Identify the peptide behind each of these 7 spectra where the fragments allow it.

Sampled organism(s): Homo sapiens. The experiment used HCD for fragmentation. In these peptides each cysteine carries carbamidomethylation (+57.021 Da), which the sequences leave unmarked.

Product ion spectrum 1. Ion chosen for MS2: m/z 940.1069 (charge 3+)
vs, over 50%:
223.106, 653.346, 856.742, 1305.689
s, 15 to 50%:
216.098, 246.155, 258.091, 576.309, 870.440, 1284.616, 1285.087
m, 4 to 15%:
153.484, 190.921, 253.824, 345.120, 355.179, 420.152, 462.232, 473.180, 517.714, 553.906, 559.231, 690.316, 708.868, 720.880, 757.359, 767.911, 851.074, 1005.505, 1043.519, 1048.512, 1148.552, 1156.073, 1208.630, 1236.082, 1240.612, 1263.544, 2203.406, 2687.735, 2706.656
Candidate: SYPCSGASTSSQATQPGPALLSHASEAR
Posterior probability: 90%
Chemical formula: C116H184N36O44S
Source protein: EZH inhibitory protein (EZHIP, Q86X51)
Residues whose order the peaks leave open: S1-Y2, S5-A7, S8-A13, T14-Q15, P18-L20, S22-A24, S25-E26, A27-R28
Peak annotations: 246.155 [y2], 462.232 [y4], 757.359 [y7], 870.440 [y8], 576.309 [y11(2+)], 1208.630 [y12], 1305.689 [y13], 653.346 [y13(2+)], 767.911 [y15(2+)], 1048.512 [y21(2+)], 1156.073 [y24(2+)], 1236.082 [y25(2+)], 1284.616 [y26(2+)], 856.742 [y26(3+)], 708.868 [y14-17(2+)], 223.106 [a2], 216.098 [int. SQ], 258.091 [int. PC], 345.120 [int. PCS], 473.180 [int. PCSGA]

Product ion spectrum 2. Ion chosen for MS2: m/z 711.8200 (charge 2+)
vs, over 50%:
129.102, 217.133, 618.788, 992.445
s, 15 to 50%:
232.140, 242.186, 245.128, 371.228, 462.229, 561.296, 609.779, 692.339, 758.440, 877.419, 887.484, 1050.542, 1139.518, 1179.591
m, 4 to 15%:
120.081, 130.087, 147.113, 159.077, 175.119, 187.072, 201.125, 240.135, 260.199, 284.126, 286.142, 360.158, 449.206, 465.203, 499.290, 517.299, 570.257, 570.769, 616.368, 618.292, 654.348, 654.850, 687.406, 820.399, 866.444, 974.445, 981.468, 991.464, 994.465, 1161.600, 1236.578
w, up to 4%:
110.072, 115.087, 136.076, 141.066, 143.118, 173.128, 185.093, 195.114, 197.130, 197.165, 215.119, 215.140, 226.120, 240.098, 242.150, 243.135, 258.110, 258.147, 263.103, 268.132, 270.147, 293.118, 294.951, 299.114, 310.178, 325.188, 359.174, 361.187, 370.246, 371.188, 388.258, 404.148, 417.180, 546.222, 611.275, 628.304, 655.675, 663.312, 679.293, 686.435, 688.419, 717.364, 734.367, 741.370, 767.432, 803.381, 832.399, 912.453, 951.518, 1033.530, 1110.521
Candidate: GEPFN[Deamidated]GQMVTEGR
Posterior probability: 99%
Chemical formula: C59H91N17O22S
Source protein: Thrombospondin type-1 domain-containing protein 4 (THSD4, Q6ZMP0)
Residues whose order the peaks leave open: G1-E2
Peak annotations: 175.119 [y1], 232.140 [y2], 361.187 [y3], 462.229 [y4], 561.296 [y5], 692.339 [y6], 820.399 [y7], 877.419 [y8], 992.445 [y9], 1139.518 [y10], 570.257 [y10(2+)], 1236.578 [y11], 618.788 [y11(2+)], 187.072 [b2], 284.126 [b3], 546.222 [b5], 803.381 [y7-17], 974.445 [y9-18], 609.779 [y11-18(2+)], 159.077 [a2], 173.128 [int. VT-28], 201.125 [int. VT], 217.133 [int. PF-28], 245.128 [int. PF], 263.103 [int. FN[Deamidated]], 359.174 [int. QMV], 360.158 [int. PFN[Deamidated]], 417.180 [int. PFN[Deamidated]G], 120.081 [Imm-F]

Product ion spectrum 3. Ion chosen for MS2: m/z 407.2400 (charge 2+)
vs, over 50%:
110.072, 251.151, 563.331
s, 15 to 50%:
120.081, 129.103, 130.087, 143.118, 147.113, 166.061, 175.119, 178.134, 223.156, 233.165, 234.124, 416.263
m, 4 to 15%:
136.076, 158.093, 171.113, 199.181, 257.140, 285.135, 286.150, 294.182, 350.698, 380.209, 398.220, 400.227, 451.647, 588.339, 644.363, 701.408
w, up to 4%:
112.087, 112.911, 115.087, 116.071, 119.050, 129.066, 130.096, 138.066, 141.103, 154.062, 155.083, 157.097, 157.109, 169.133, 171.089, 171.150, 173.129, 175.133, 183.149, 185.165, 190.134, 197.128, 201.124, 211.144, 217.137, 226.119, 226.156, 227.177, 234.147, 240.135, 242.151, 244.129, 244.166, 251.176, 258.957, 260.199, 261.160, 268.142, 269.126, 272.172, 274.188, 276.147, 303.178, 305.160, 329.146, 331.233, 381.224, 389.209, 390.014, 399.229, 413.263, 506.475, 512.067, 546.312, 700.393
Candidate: LHFLQR
Posterior probability: 98%
Chemical formula: C38H60N12O8
Residues whose order the peaks leave open: none
Peak annotations: 175.119 [y1], 303.178 [y2], 416.263 [y3], 563.331 [y4], 700.393 [y5], 350.698 [y5(2+)], 251.151 [b2], 398.220 [b3], 157.109 [y1-18], 158.093 [y1-17], 286.150 [y2-17], 380.209 [b3-18], 223.156 [a2], 233.165 [int. FL-28], 242.151 [int. LQ], 257.140 [int. HF-28], 261.160 [int. FL], 285.135 [int. HF], 110.072 [Imm-H], 112.087 [Imm-R-17], 120.081 [Imm-F]

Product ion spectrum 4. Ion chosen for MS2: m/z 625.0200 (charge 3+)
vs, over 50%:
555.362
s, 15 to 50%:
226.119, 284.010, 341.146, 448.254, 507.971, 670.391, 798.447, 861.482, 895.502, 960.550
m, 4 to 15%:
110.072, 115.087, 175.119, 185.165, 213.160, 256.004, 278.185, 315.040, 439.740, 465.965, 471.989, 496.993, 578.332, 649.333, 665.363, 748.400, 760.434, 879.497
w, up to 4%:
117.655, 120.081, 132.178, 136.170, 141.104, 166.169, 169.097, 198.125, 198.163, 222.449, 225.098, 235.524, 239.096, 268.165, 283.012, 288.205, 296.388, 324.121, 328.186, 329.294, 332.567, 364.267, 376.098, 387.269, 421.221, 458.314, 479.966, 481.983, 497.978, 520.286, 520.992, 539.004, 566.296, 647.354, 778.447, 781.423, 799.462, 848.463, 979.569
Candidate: IVDLHSITVPQDPAVLR
Posterior probability: 99%
Chemical formula: C84H141N23O25
Source protein: Tryptophan--tRNA ligase, mitochondrial (WARS2, Q9UGM6)
Residues whose order the peaks leave open: I1-V2, L4-H5
Peak annotations: 175.119 [y1], 288.205 [y2], 387.269 [y3], 458.314 [y4], 555.362 [y5], 278.185 [y5(2+)], 670.391 [y6], 798.447 [y7], 895.502 [y8], 448.254 [y8(2+)], 213.160 [b2], 328.186 [b3], 578.332 [b5], 665.363 [b6], 778.447 [b7], 879.497 [b8], 781.423 [y7-17], 439.740 [y8-17(2+)], 647.354 [b6-18], 760.434 [b7-18], 861.482 [b8-18], 960.550 [b9-18], 185.165 [a2], 141.104 [int. PA-28], 169.097 [int. PA], 198.125 [int. PQ-28], 225.098 [int. HS], 226.119 [int. PQ], 268.165 [int. PAV], 341.146 [int. PQD], 110.072 [Imm-H]

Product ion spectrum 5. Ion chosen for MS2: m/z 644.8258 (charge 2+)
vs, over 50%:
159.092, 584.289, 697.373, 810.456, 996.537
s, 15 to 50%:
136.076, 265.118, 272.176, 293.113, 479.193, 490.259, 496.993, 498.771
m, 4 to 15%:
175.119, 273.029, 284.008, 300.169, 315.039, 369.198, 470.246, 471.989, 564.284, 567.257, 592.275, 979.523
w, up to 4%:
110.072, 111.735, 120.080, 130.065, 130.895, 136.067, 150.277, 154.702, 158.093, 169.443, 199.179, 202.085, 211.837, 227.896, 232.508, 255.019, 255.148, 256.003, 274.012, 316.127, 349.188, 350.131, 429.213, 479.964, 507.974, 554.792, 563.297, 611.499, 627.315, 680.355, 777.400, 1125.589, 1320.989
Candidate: YEWLINTGHR
Posterior probability: 99%
Chemical formula: C59H85N17O16
Source protein: TBCC domain-containing protein 1 (TBCCD1, Q9NVR7)
Residues whose order the peaks leave open: G8-H9
Peak annotations: 175.119 [y1], 369.198 [y3], 470.246 [y4], 584.289 [y5], 697.373 [y6], 349.188 [y6(2+)], 810.456 [y7], 996.537 [y8], 498.771 [y8(2+)], 563.297 [y9(2+)], 293.113 [b2], 479.193 [b3], 592.275 [b4], 158.093 [y1-17], 567.257 [y5-17], 490.259 [y8-17(2+)], 265.118 [a2], 564.284 [a4], 272.176 [int. WL-28], 300.169 [int. WL], 316.127 [int. EW], 429.213 [int. EWL], 110.072 [Imm-H], 136.076 [Imm-Y], 159.092 [Imm-W]

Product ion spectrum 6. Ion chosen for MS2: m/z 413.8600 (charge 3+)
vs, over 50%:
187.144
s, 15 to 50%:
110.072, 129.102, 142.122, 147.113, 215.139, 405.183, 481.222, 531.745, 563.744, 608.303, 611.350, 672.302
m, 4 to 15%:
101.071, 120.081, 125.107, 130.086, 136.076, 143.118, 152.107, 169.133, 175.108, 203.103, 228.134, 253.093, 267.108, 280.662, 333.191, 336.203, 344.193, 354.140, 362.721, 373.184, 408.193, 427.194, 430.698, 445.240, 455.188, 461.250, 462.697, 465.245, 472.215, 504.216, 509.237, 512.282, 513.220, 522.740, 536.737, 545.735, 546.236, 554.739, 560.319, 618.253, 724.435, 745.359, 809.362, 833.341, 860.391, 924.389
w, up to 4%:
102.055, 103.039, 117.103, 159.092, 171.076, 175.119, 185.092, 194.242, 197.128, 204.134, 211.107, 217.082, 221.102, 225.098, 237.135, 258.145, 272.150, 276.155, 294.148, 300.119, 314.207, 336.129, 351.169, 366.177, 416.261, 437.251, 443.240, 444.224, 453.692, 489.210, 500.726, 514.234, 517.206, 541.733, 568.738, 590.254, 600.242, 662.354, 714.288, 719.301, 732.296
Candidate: LTTDHYTGGM[Oxidation]K
Posterior probability: 99%
Chemical formula: C52H82N14O19S
Source protein: Ceruloplasmin (CP, P00450)
Residues whose order the peaks leave open: none
Peak annotations: 147.113 [y1], 294.148 [y2], 351.169 [y3], 408.193 [y4], 509.237 [y5], 672.302 [y6], 809.362 [y7], 405.183 [y7(2+)], 924.389 [y8], 462.697 [y8(2+)], 513.220 [y9(2+)], 563.744 [y10(2+)], 215.139 [b2], 129.102 [y1-18], 130.086 [y1-17], 344.193 [y4-64], 445.240 [y5-64], 608.303 [y6-64], 745.359 [y7-64], 373.184 [y7-64(2+)], 860.391 [y8-64], 430.698 [y8-64(2+)], 453.692 [y8-18(2+)], 481.222 [y9-64(2+)], 504.216 [y9-18(2+)], 531.745 [y10-64(2+)], 554.739 [y10-18(2+)], 197.128 [b2-18], 187.144 [a2], 175.108 [int. TT-28], 185.092 [int. TT-18], 203.103 [int. TT], 217.082 [int. TD], 225.098 [int. DH-28], 253.093 [int. DH], 336.129 [int. TDH-18], 354.140 [int. TDH], 455.188 [int. TTDH], 517.206 [int. TDHY], 110.072 [Imm-H], 136.076 [Imm-Y]

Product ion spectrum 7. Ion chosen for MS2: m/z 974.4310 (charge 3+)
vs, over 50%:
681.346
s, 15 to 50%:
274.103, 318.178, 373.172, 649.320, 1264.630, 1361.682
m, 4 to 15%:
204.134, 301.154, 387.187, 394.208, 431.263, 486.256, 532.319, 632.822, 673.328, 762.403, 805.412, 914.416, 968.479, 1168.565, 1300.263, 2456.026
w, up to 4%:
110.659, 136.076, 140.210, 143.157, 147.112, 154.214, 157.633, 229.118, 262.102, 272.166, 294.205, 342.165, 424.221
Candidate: SGENLYLSCFADSN[Deamidated]PPAEYSWTINGK
Posterior probability: 45%
Close rivals: SGEN[Deamidated]LYLSCFADSNPPAEYSWTINGK (prob. 35%); SGENLYLSCFADSNPPAEYSWTINGK selected as M+1 (prob. 10%)
Source protein: Pregnancy-specific beta-1-glycoprotein 3 (PSG3, Q16557)
Peak annotations for the first candidate: 147.112 [y1], 204.134 [y2], 318.178 [y3], 431.263 [y4], 805.412 [y7], 968.479 [y8], 1168.565 [y10], 274.103 [b3], 301.154 [y3-17], 394.208 [y7-18(2+)], 673.328 [y12-17(2+)], 136.076 [Imm-Y]